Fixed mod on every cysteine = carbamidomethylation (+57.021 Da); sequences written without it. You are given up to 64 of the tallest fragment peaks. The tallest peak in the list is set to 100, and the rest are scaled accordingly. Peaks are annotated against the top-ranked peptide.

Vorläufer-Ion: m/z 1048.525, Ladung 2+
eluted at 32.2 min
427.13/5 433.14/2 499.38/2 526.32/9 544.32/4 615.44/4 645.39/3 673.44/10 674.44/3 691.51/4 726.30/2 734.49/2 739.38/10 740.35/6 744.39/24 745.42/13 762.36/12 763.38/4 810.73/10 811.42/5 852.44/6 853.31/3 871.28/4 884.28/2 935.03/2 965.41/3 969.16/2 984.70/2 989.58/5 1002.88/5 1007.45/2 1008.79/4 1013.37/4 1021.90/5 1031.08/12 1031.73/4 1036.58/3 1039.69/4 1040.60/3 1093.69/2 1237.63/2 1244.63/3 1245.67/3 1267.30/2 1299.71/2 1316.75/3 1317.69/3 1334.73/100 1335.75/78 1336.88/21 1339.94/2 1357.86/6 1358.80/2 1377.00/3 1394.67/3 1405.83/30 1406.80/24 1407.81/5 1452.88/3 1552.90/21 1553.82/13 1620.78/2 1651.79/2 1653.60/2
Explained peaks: 739.38 is y7, 852.44 is y8 +L, 965.41 is y9 +I, 1093.69 is y10 +Q, 1237.63 is y12 +GS, 1334.73 is y13 +P, 1405.83 is y14 +A, 1552.90 is y15 +F, 544.32 is b5, 691.51 is b6 +F, 762.36 is b7 +A, 1244.63 is b12, 1357.86 is b13 +L, 433.14 is y4-NH3, 1316.75 is y13-H2O, 427.13 is b4-H2O, 526.32 is b5-H2O, 673.44 is b6-H2O, 744.39 is b7-H2O, 734.49 is a7, 1039.69 is precursor-H2O++, 674.44 is b6-H2O iso1, 740.35 is y7 iso1, 745.42 is b7-H2O iso1, 763.38 is b7 iso1, 853.31 is y8 iso1, 1245.67 is b12 iso1, 1335.75 is y13 iso1, 1358.80 is b13 iso1, 1406.80 is y14 iso1, 1553.82 is y15 iso1
Potential peptides:
#1 ETVDVFAPGSQILSTTSTDK, 0.99
PTMs: none
Theoretical neutral mass: 2095.0321 Da
Explained intensity: 75%
Backbone bonds with an ion: 8 of 19

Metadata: In terms of species, the sample is from Eubacterium limosum. The sample: strain: ATCC 8486; genome: CP019962.1; material: cells; treatment: gamma-butyrobetaine as growth substrate; dose: 50 mM; medium: defined anaerobic low salt medium. Proteolysis: trypsin. The mass spectrometer used for acquisition was Orbitrap Fusion. Fragment masses are of low resolution, good to about 0.5 m/z.